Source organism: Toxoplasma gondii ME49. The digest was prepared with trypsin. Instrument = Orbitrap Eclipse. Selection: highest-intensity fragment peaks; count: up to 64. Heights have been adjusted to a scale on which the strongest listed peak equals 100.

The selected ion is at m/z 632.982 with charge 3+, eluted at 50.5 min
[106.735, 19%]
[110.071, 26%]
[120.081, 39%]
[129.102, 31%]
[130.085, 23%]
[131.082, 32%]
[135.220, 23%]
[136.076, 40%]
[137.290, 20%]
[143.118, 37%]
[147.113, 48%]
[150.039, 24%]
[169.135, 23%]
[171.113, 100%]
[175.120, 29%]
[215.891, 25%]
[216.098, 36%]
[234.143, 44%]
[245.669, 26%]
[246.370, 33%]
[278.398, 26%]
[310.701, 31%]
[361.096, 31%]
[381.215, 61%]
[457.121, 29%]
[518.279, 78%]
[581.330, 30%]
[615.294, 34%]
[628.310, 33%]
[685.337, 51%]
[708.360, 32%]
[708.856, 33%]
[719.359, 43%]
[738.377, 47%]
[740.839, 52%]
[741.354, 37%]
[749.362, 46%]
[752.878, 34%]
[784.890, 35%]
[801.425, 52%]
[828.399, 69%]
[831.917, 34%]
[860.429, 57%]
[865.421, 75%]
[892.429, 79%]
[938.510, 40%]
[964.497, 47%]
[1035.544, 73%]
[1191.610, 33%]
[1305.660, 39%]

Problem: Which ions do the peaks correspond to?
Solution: 147.113 [y1], 234.143 [y2], 381.215 [y3], 581.330 [y5], 865.421 [y7], 964.497 [y8], 628.310 [y10^2+], 685.337 [y11^2+], 749.362 [y12^2+], 784.890 [y13^2+], 828.399 [y14^2+], 892.429 [y16^2+], 171.113 [b2], 129.102 [y1-H2O], 130.085 [y1-NH3], 801.425 [y7-CH4SO], 1191.610 [y10-CH4SO], 1305.660 [y11-CH4SO], 740.839 [y12-NH3^2+], 752.878 [y13-CH4SO^2+], 860.429 [y16-CH4SO^2+], 143.118 [a2], 216.098 [internal-GAS], 110.071 [immonium H], 120.081 [immonium F], 136.076 [immonium Y]

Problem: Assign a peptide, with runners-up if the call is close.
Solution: LGASAQNYQVHM[Oxidation]SLFSK, 0.99

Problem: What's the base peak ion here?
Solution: m/z 171.113 is labelled b2, which refers to the first 2 residues (LG), charge 1+.